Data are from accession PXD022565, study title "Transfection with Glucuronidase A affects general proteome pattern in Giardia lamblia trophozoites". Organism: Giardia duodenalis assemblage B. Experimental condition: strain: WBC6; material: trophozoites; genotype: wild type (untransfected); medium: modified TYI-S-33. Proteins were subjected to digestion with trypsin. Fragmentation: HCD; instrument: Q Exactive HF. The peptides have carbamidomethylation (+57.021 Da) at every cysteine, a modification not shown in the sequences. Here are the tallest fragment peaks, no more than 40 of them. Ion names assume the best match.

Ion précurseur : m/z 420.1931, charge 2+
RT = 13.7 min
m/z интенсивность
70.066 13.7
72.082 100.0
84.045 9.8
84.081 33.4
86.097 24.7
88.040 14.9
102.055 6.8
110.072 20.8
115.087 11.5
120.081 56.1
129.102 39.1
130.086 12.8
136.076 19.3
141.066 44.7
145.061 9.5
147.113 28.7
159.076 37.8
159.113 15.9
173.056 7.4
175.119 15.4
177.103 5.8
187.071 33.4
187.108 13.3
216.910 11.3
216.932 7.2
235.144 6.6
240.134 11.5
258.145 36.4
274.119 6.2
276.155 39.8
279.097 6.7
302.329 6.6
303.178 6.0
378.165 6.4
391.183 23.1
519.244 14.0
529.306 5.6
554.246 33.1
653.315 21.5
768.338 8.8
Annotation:
ion	m/z
y1	147.11
y2	276.16
y3	391.18
y4	554.25
y5	653.32
y6	768.34
b2	187.07
y1-H2O	129.10
y1-NH3	130.09
a2	159.08
a3	258.15
int. YD	279.10
int. DVY	378.17
immonium V	72.08
immonium E-H2O	84.05
immonium K-NH3	84.08
immonium D	88.04
immonium E	102.06
immonium Y	136.08
Best hit: ADVYDEK
Confidence in the match: firm, 99%
Modified residues: none; Chemical formula: C36H54N8O15; Calculated mass: 838.3709 Da; Precursor mass error: +0.9 ppm; Explained intensity: 62%; Bonds covered: 6 of 6; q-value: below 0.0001; Precursor neutral mass: 838.372 Da; Residues whose order the peaks leave open: none